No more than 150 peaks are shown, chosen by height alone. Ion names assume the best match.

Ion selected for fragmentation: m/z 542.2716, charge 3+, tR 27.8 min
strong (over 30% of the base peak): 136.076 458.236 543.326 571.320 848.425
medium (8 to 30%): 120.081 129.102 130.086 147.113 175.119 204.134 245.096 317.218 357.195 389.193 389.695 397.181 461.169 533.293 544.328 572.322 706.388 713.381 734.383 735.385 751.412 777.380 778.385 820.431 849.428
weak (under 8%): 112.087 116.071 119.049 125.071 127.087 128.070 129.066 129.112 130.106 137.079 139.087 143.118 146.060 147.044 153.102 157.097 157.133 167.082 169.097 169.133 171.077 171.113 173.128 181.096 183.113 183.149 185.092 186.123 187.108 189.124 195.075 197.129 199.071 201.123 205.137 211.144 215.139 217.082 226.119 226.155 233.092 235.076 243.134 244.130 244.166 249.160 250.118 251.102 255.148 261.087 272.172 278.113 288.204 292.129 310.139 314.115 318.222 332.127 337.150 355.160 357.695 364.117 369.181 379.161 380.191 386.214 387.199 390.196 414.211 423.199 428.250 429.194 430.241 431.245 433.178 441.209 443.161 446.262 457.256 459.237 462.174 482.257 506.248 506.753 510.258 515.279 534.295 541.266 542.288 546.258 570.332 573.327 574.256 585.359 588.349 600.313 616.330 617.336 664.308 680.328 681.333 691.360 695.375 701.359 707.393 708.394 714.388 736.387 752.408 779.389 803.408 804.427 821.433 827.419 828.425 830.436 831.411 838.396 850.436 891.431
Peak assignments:
y(1): 147.11
y(2): 204.13
y(3): 317.22
y(4): 446.26
y(5): 533.29
y(6): 680.33
y(7): 777.38
y(7)^2+: 389.19
y(8): 891.43
b(3): 387.20
b(4): 458.24
b(5): 571.32
b(6): 734.38
b(7): 848.43
y(1)-H2O: 129.10
y(1)-NH3: 130.09
y(2)-H2O: 186.12
y(2)-NH3: 187.11
y(4)-H2O: 428.25
y(5)-H2O: 515.28
y(6)-CH4SO: 616.33
y(7)-CH4SO: 713.38
y(7)-CH4SO^2+: 357.20
y(7)-H2O^2+: 380.19
y(8)-CH4SO: 827.42
b(4)-NH3: 441.21
a(4): 430.24
a(5): 543.33
a(6): 706.39
a(7): 820.43
IG-CO internal: 143.12
IG internal: 171.11
SE-H2O internal: 199.07
EI-CO internal: 215.14
SE internal: 217.08
M(+15.99)S internal: 235.08
EI internal: 243.13
PM(+15.99) internal: 245.10
YN-CO internal: 250.12
YN internal: 278.11
PM(+15.99)S-H2O internal: 314.12
PM(+15.99)S internal: 332.13
M(+15.99)SE internal: 364.12
PM(+15.99)SE internal: 461.17
PM(+15.99)SEI internal: 574.26
immonium R-NH3: 112.09
immonium R: 129.11
immonium Y: 136.08
y(1)-H2O M+1: 130.11
immonium Y M+1: 137.08
y(2) M+1: 205.14
y(3) M+1: 318.22
y(7)-CH4SO^2+ M+1: 357.70
y(7)^2+ M+1: 389.70
y(7)^2+ M+2: 390.20
a(4) M+1: 431.25
b(4) M+1: 459.24
PM(+15.99)SE internal M+1: 462.17
y(5) M+1: 534.30
a(5) M+1: 544.33
b(5) M+1: 572.32
b(5) M+2: 573.33
y(6)-CH4SO M+1: 617.34
y(6) M+1: 681.33
a(6) M+1: 707.39
a(6) M+2: 708.39
y(7)-CH4SO M+1: 714.39
b(6) M+1: 735.39
b(6) M+2: 736.39
y(7) M+1: 778.39
y(7) M+2: 779.39
a(7) M+1: 821.43
y(8)-CH4SO M+1: 828.43
b(7) M+1: 849.43
b(7) M+2: 850.44
Peptide call: (+42.01)-RSTAIYNPM(+15.99)SEIGK
Match probability: 0.85
Also possible: none close
Modified residues: acetylation on the N-terminus and oxidation on M9; Chemical formula: C69H113N19O24S; Monoisotopic mass: 1623.7927 Da; Precursor error: +0.2 ppm; Explained intensity: 80%; Bonds covered: 11 of 13; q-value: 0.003; Organism: Saccharomyces cerevisiae; Neutral mass: 1623.793 Da

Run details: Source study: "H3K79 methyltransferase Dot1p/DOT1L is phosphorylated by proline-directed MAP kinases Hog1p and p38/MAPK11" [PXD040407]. The analysed material came from Saccharomyces cerevisiae. The sample: material: purified Dot1p protein (gel band). Enzymatic digestion was performed using trypsin. Data were collected on Q Exactive HF.